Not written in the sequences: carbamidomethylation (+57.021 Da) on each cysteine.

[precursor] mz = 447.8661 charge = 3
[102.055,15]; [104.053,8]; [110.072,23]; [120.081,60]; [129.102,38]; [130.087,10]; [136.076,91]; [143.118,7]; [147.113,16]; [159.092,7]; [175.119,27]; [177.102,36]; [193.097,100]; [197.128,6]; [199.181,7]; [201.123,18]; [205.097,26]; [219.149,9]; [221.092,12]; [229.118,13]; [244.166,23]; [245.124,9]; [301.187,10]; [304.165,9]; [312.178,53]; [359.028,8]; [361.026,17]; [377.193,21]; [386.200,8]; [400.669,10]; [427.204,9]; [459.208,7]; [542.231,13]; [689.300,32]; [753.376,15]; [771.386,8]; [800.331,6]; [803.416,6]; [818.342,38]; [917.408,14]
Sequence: GYGFVEFDDHR [99%]
Mods: none
Molecular formula: C61H80N16O19
Error: -1.6 ppm
Peak assignments:
- immonium E, 102.06
- immonium H, 110.07
- immonium F, 120.08
- immonium Y, 136.08
- y1, 175.12
- internal GF-CO, 177.10
- a2, 193.10
- internal VE-CO, 201.12
- internal GF, 205.10
- b2, 221.09
- internal VE, 229.12
- internal GFV, 304.17
- y2, 312.18
- y6-H2O 2+, 400.67
- y3, 427.20
- y7 2+, 459.21
- y4, 542.23
- y5, 689.30
- y6-H2O, 800.33
- y6, 818.34
- y7, 917.41

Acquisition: In terms of species, the sample is from Pocillopora acuta. The sample: material: whole larvae (pool of 10); time: stage 4 settler. Digestion of the proteins employed trypsin. Data were collected with HCD fragmentation on Q Exactive HF.